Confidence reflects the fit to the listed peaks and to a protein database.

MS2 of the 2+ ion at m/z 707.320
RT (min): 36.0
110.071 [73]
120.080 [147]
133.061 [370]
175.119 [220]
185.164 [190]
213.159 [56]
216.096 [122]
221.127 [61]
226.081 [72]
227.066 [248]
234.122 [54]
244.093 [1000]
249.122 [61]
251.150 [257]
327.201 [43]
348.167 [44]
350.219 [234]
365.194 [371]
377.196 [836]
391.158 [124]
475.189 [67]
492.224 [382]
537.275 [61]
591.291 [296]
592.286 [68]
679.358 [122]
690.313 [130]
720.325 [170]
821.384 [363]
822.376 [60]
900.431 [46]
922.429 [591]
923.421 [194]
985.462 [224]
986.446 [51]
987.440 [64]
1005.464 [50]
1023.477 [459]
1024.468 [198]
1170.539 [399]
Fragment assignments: 175.12 [y1], 377.20 [y3], 492.22 [y4], 591.29 [y5], 821.38 [y7], 1023.48 [y9], 1170.54 [y10], 244.09 [b2], 391.16 [b3], 1005.46 [y9-H2O], 226.08 [b2-H2O], 227.07 [b2-NH3], 216.10 [a2], 221.13 [internal-FT-CO], 249.12 [internal-FT], 475.19 [internal-EVN[Deamidated]M], 120.08 [imm(F)]
Candidate: DQFTTTEVN[Deamidated]MAR
Conf.: confident, 99%
Alternatives: none
Protein match: Prefoldin subunit 3 (VBP1, P61758)

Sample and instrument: Species: Homo sapiens. Enzyme: trypsin. Fragmentation was done with HCD.